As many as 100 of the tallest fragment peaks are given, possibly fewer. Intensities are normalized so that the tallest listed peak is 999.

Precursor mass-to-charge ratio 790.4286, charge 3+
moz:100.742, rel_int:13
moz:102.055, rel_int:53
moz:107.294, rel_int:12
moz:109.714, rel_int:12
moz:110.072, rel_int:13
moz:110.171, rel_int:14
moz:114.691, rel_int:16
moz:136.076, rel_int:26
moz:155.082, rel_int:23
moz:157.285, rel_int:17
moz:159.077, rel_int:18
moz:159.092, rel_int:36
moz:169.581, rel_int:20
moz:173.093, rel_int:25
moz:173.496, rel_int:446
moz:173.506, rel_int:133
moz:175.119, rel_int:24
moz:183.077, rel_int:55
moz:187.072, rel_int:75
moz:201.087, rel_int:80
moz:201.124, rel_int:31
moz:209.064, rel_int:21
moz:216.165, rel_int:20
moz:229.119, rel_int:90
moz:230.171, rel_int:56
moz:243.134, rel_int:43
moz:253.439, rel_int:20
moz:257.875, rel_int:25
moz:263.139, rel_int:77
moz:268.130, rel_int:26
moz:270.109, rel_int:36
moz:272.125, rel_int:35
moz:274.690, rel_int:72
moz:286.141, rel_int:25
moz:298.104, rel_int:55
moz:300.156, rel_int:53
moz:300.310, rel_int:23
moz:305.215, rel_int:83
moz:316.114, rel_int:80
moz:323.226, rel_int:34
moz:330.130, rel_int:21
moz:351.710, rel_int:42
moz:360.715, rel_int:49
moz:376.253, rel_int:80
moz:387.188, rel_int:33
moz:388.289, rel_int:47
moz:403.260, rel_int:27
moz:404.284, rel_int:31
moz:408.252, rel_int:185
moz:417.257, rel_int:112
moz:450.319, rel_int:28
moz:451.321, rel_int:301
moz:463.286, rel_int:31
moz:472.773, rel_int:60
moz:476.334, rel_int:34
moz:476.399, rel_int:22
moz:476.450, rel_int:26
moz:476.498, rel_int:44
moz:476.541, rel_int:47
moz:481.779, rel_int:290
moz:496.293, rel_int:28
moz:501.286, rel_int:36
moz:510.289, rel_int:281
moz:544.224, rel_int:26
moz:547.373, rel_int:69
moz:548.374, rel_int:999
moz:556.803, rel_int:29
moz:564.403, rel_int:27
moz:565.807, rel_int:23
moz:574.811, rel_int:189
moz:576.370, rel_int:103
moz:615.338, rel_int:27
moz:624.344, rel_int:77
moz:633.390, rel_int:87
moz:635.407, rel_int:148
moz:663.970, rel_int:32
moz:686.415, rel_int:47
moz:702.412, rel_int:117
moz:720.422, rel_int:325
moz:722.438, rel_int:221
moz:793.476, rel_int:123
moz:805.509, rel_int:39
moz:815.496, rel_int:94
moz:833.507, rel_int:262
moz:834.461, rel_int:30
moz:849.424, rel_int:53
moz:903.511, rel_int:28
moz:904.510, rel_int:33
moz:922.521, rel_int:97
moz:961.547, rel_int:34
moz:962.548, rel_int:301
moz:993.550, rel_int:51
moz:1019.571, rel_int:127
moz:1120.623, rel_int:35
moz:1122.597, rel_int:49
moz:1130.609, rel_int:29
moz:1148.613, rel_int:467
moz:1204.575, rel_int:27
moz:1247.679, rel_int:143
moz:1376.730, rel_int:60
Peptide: [TMTpro]-ASLGSLEGEVEAEASSPK[TMTpro]
Estimated probability: 99%
Modifications: a TMTpro tag on the N-terminus and a TMTpro tag on K18
Theoretical neutral mass: 2368.2619 Da
Protein match: AHNAK nucleoprotein (Ahnak, E9Q616)
Protein positions: 5521-5538
Observed mass: 2368.264 Da
Ions assigned:
* 548.374 = y2
* 1148.613 = b9
* 720.422 = b5
* 451.321 = y1
* 962.548 = b7
* 833.507 = b6
* 722.438 = y4
* 635.407 = y3
* 1247.679 = b10
* 1019.571 = b8
* 793.476 = y5
* 702.412 = b5-H2O
* 576.370 = b3
* 922.521 = y6
* 815.496 = b6-H2O
* 229.119 = int EV
* 633.390 = b4
* 305.215 = cleaved tag
* 376.253 = b1
* 201.087 = int EA
* 316.114 = int EGE
* 187.072 = int EG
* 274.690 = y2(2+)
* 1376.730 = b11
* 298.104 = int EGE-H2O
* 183.077 = int EA-H2O
* 102.055 = immonium E
* 300.156 = int LEG
* 993.550 = y7
* 1122.597 = y8
* 243.134 = int LE
* 805.509 = a6
* 272.125 = int AEA
* 1120.623 = a9
* 904.510 = y6-H2O
* 387.188 = int GSLE
* 201.124 = int SL
* 463.286 = b2
* 1130.609 = b9-H2O
* 268.130 = int GEV-H2O
* 286.141 = int GEV
* 173.093 = int EA-CO
* 330.130 = int EAE
* 159.077 = int AS

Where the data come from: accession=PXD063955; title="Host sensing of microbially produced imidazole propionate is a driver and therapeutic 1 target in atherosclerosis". Sample species: Mus musculus. enzyme=trypsin. Instrument: Orbitrap Fusion, HCD.